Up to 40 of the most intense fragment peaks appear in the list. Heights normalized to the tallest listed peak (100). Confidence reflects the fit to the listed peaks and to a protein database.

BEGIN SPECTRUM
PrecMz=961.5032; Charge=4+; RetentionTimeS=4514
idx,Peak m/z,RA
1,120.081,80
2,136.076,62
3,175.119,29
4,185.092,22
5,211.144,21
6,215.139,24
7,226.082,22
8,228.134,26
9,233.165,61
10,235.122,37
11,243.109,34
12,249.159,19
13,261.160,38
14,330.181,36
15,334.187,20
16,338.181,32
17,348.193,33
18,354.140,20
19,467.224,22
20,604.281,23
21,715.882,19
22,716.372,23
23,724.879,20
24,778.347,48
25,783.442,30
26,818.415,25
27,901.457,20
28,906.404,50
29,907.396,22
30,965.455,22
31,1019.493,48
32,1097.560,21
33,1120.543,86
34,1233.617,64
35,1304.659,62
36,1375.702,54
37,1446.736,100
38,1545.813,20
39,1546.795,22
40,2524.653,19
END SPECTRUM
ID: LFSVPHVVQQETTLAYLENQVAAALTLQSSHEYR, very likely
Modifications: none; Elemental formula: C172H268N46O54; Calculated mass: 3841.9639 Da; Explained intensity: 76%; Backbone bonds with an ion: 15 of 33; Protein match: Protein HIRA (HIRA, P54198); Protein positions: 903-936; Stretches of unproven order: L1-F2, V4-Q20
Annotation: F immonium = 120.081; Y immonium = 136.076; y1 = 175.119; internal TL = 215.139; internal VQ = 228.134; a2 = 233.165; internal NQ = 243.109; b2 = 261.160; b3-H2O = 330.181; internal VPH = 334.187; y2 = 338.181; b3 = 348.193; internal SHE = 354.140; y3 = 467.224; y4 = 604.281; b13-H2O^2 = 724.879; y6 = 778.347; y7 = 906.404; y8 = 1019.493; y9 = 1120.543; y10 = 1233.617; y11 = 1304.659; y12 = 1375.702; y13 = 1446.736; y14 = 1545.813

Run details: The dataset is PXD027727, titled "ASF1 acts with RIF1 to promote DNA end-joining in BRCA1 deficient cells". Taxon: Homo sapiens. The digestion used trypsin. Instrument and fragmentation method: Q Exactive HF, HCD.